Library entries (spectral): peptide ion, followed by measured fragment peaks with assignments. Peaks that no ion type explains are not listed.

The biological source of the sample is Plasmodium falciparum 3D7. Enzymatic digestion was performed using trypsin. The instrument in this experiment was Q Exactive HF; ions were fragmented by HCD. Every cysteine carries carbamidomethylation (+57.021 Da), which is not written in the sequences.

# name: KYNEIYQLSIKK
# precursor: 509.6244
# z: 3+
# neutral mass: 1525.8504
M/Z,INTENSITY,Ion
699.435,7,y6-NH3
648.340,13,b5
631.306,5,b5-NH3
620.337,8,a5
588.402,7,y5
535.252,12,b4
518.225,7,b4-NH3
517.239,6,b4-H2O
475.323,14,y4
407.153,7,int. YNE
357.175,6,int. NEI
275.207,16,y2
257.196,6,y2-H2O
147.112,25,y1
136.076,100,immonium Y
130.086,22,y1-NH3
129.102,98,y1-H2O
//
Est. probability: 99%

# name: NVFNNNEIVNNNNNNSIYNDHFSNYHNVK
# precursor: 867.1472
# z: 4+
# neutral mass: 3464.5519
M/Z,INTENSITY,Ion
1537.686,87,y12
1520.667,33,y12-NH3
1374.622,65,y11
1260.571,38,y10
1145.552,100,y9
1008.490,84,y8
983.435,22,y16^2
974.922,24,y16-NH3^2
928.416,31,b8-NH3
926.416,23,y15^2
869.401,34,y14^2
861.424,98,y7
832.358,80,b7
825.882,21,y13^2
815.334,65,b7-NH3
774.397,25,y6
769.346,67,y12^2
703.325,28,b6
686.288,27,b6-NH3
660.353,35,y5
589.272,24,b5
572.240,21,b5-NH3
497.283,76,y4
490.203,23,int. FNNN
472.178,59,int. NNNE
361.185,52,b3
360.224,89,y3
358.134,52,int. NNE
357.175,22,int. NEI
343.194,22,y3-NH3
343.136,40,int. NNN
262.119,45,int. FN
252.109,39,int. HN
246.180,23,y2
244.092,38,int. NE
//
Est. probability: 99%

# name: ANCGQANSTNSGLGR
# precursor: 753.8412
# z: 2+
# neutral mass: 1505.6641
M/Z,INTENSITY,Ion
1161.548,63,y12
976.483,100,y10
905.445,78,y9
888.413,21,y9-NH3
791.408,79,y8
704.369,33,y7
603.319,20,y6
489.281,18,y5
402.246,21,y4
346.118,41,b3
329.092,27,b3-NH3
232.140,31,y2
202.084,18,int. NS
186.088,41,b2
175.119,17,y1
133.043,54,immonium C(cam)
//
Est. probability: 99%

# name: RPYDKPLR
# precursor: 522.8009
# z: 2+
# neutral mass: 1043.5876
M/Z,INTENSITY,Ion
888.496,28,y7
871.469,9,y7-NH3
870.482,7,b7
842.485,15,a7
791.444,9,y6
660.351,11,b5
643.318,9,b5-NH3
628.377,8,y5
532.252,56,b4
515.226,22,b4-NH3
514.288,47,parent-NH3^2
513.802,10,parent-H2O^2
513.351,82,y4
496.326,9,y4-NH3
444.751,16,y7^2
385.256,10,y3
376.152,8,int. PYD
368.229,8,y3-NH3
237.135,9,b2-NH3
175.119,100,y1
158.093,16,y1-NH3
157.109,38,y1-H2O
136.076,18,immonium Y
112.087,40,immonium R-NH3
86.097,25,immonium L/I
84.081,33,immonium K-NH3
//
Est. probability: 99%

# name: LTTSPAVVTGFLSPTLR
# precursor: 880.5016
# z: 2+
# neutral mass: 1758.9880
M/Z,INTENSITY,Ion
1545.878,12,y15
1357.785,86,y13
1260.737,17,y12
1189.695,26,y11
1090.627,90,y10
991.559,100,y9
890.509,52,y8
833.484,15,y7
686.422,14,y6
573.336,22,y5
556.308,6,y5-NH3
486.305,19,y4
469.280,12,y4-NH3
385.207,12,b4-H2O
357.175,5,int. TSPA
355.198,9,int. SPAV
298.175,21,b3-H2O
268.165,42,int. PAV
256.128,12,int. SPA
215.139,27,b2
197.128,15,b2-H2O
187.144,16,a2
185.091,9,int. SP
175.119,17,y1
169.097,39,int. PA
141.102,11,int. PA-CO
//
Est. probability: 99%